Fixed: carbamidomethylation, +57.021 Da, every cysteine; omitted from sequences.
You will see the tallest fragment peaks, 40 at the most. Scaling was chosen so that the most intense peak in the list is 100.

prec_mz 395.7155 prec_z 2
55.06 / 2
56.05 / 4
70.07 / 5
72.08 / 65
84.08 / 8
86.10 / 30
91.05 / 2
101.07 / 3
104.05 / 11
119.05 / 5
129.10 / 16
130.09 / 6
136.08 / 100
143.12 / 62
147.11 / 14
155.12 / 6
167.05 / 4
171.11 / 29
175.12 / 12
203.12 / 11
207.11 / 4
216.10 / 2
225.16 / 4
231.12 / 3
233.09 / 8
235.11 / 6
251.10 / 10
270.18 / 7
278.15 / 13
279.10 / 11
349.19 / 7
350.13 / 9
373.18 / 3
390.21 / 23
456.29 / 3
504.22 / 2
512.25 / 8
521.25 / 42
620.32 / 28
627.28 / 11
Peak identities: 175.12: y1 +R | 390.21: y3 +SQ | 521.25: y4 +M | 620.32: y5 +V | 171.11: b2 +GL | 270.18: b3 +V | 373.18: y3-17 | 504.22: y4-17 | 143.12: a2 | 203.12: internal-VM-28 | 216.10: internal-SQ | 231.12: internal-VM | 72.08: immonium V | 86.10: immonium L/I | 101.07: immonium Q | 104.05: immonium M
Leading candidate: GLVMSQR, 98%
Calculated monoisotopic mass: 789.4167 Da; Precursor error: -0.3 ppm; Matched intensity: 55%; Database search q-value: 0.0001; Organism: Paracoccus denitrificans

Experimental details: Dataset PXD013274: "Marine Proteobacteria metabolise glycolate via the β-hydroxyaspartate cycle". The sample analysed here came from Paracoccus denitrificans PD1222. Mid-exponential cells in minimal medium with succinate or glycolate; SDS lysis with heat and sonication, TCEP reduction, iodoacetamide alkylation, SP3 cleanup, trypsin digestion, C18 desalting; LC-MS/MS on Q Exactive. The enzyme used for digestion was trypsin. Spectra from Q Exactive.